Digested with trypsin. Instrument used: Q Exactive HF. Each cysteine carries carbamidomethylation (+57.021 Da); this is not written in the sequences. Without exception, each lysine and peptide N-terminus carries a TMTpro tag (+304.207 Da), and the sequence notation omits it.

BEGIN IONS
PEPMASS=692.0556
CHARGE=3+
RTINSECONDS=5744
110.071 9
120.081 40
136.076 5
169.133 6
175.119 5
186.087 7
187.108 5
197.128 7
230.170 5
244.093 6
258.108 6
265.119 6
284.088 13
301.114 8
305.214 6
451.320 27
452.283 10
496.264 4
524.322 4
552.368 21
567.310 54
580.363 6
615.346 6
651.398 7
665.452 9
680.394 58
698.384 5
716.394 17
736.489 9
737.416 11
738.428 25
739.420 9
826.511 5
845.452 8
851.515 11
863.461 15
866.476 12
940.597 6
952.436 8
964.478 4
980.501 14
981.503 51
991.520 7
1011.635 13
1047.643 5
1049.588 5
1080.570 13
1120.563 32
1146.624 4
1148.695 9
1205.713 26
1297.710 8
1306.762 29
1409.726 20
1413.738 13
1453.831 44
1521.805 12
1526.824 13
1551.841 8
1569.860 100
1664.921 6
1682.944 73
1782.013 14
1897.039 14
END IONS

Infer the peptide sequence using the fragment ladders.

Precursor (3+) at m/z 692.0556: neutral mass 2073.145 Da.

In the y series, reading runs from the C-terminus and begins at water plus a proton (19.018):
y1 451.320: +432.302 = K(+304.21)
y2 552.368: +101.048 = T
y3 665.452: +113.084 = L/I
y4 736.489: +71.037 = A
Gap between the last y ion and the whole peptide (MH+): 1337.66 = unidentified residues

b series read N-terminus first; origin at a proton (1.007):
b1 452.283: +451.276 = F with the terminal +304.21
b2 615.346: +163.063 = Y
b3 716.394: +101.048 = T
b4 863.461: +147.067 = F
b5 991.520: +128.059 = Q
b6 1120.563: +129.043 = E

Between the cleavages of b 1120.563 and y 736.489, by the precursor mass: 218.11 = possibly A + F

Together the steps give FYTFQE<gap 218.11>ALTK, with each open stretch written as its mass. L stands for leucine or isoleucine, which have the same mass.

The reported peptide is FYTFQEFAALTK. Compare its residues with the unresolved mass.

- FA: calculated 218.106, observed 218.11
The whole peptide comes to 2073.143 Da, against 2073.145 measured.

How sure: near certain, 99%
Matched peaks:
451.320,y1
552.368,y2
665.452,y3
736.489,y4
452.283,b1
615.346,b2
716.394,b3
863.461,b4
991.520,b5
1120.563,b6
698.384,b3-H2O
845.452,b4-H2O
120.081,immonium F
136.076,immonium Y
305.214,intact tag